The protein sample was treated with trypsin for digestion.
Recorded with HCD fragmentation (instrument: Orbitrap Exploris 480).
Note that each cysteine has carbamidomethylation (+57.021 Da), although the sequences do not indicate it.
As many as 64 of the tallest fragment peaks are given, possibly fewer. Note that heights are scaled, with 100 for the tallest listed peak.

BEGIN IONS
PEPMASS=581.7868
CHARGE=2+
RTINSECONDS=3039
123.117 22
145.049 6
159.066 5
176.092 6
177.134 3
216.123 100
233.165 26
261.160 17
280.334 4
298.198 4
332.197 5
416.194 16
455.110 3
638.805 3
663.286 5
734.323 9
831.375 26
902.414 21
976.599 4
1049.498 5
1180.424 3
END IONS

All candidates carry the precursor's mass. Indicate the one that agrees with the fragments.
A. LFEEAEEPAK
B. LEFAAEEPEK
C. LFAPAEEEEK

Candidate C. b and y ions with a match: 3 for A, 1 for B and 8 for C.

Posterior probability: 0.99
Peak identities: 233.165 [a2]; 261.160 [b2]; 332.197 [b3]; 416.194 [y7^2]; 663.286 [y5]; 734.323 [y6]; 831.375 [y7]; 902.414 [y8]; 1049.498 [y9]